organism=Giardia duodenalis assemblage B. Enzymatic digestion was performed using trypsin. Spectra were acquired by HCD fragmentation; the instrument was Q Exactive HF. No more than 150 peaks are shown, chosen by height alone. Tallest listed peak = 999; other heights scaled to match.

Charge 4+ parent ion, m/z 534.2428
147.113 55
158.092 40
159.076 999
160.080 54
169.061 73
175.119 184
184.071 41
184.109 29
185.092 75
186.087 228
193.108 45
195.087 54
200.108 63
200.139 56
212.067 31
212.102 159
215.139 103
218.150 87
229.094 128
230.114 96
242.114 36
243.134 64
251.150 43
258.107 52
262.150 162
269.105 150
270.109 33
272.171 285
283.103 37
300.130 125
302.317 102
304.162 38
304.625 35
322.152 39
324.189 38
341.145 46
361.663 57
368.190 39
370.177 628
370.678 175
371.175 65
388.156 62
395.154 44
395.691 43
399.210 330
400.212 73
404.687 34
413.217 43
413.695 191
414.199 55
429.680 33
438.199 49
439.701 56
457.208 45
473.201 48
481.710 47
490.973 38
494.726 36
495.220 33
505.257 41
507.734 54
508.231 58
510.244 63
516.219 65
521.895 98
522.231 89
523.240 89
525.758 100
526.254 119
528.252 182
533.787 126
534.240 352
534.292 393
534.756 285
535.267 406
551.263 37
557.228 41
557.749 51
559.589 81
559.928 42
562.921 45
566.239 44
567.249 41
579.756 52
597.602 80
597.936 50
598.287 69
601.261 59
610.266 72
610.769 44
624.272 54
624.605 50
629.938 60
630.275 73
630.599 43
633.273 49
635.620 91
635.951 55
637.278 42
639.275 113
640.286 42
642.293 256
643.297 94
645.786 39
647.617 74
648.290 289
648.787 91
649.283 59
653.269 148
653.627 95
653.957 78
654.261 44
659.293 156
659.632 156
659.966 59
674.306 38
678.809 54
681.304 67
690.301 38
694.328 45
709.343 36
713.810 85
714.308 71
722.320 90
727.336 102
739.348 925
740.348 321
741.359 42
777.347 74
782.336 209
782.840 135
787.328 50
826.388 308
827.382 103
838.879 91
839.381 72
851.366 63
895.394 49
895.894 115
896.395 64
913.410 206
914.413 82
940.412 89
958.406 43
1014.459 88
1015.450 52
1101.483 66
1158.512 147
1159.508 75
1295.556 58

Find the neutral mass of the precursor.
Taking the proton mass 1.00728 off the m/z and then multiplying by 4 gives 2132.942 Da.

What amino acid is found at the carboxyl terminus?
Residue: arginine (R).

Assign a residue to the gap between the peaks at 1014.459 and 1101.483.
Gap: 87.024 | Match: serine (S) | Residue mass: 87.032

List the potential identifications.
SAANNIHMHGSTSSPNEHSR
P(correct): 99%

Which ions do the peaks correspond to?
158.092,y1-NH3
159.076,b2
160.080,b2 13C
175.119,y1
185.092,internal-SP
186.087,internal-AN
195.087,internal-HG
200.108,y3²⁺
212.102,b3-H2O
229.094,internal-NN
230.114,b3
251.150,internal-IH
262.150,y2
269.105,internal-HM
270.109,internal-HM 13C
300.130,internal-ANN
341.145,internal-PNE
361.663,y6-NH3²⁺
370.177,y6²⁺
370.678,y6²⁺ 13C
399.210,y3
400.212,y3 13C
404.687,y7-H2O²⁺
413.217,internal-ANNI
413.695,y7²⁺
414.199,y7²⁺ 13C
457.208,y8²⁺
494.726,y18⁴⁺
507.734,y9²⁺
508.231,b10-H2O²⁺
510.244,y4-H2O
521.895,y14³⁺
522.231,y14³⁺ 13C
528.252,y4
534.240,parent⁴⁺
559.589,y15³⁺
559.928,y15³⁺ 13C
579.756,y11²⁺
597.602,y16³⁺
597.936,y16³⁺ 13C
635.620,y17³⁺
635.951,y17³⁺ 13C
642.293,y5
643.297,y5 13C
645.786,b13-H2O²⁺
648.290,y12²⁺
648.787,y12²⁺ 13C
659.293,y18³⁺
659.632,y18³⁺ 13C
659.966,y18³⁺ 13C2
713.810,y13²⁺
714.308,y13²⁺ 13C
722.320,y6-NH3
739.348,y6
740.348,y6 13C
782.336,y14²⁺
782.840,y14²⁺ 13C
826.388,y7
838.879,y15²⁺
839.381,y15²⁺ 13C
895.394,y8-H2O
895.894,y16²⁺
896.395,y16²⁺ 13C
913.410,y8
914.413,y8 13C
1014.459,y9
1015.450,b10-H2O
1101.483,y10
1158.512,y11
1159.508,y11 13C
1295.556,y12